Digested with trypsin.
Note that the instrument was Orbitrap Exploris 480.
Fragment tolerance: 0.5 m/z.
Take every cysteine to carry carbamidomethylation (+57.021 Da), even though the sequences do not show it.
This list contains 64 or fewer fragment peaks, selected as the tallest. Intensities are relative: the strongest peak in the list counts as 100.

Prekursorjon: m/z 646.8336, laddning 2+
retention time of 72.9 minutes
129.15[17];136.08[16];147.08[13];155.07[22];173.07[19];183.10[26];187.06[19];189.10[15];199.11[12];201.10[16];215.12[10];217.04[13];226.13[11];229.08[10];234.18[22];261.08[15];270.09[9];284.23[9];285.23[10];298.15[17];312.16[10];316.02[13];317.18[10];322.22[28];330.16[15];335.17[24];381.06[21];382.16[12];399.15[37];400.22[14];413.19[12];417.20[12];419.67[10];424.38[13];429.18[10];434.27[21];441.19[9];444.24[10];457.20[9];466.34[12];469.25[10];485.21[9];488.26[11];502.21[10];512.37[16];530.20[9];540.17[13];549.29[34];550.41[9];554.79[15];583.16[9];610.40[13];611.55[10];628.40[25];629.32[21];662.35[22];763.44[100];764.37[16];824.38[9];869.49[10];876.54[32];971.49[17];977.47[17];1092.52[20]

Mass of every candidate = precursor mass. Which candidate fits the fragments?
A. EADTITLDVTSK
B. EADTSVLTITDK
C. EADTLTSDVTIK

A

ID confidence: 99%
Fragment ions: 129.15 is y1-H2O, 147.08 is y1, 173.07 is a2, 183.10 is b2-H2O, 201.10 is b2, 234.18 is y2, 298.15 is b3-H2O, 316.02 is b3, 335.17 is y3, 399.15 is b4-H2O, 417.20 is b4, 434.27 is y4, 502.21 is a5, 530.20 is b5, 549.29 is y5, 550.41 is y5+i, 662.35 is y6, 763.44 is y7, 764.37 is y7+i, 876.54 is y8, 977.47 is y9, 1092.52 is y10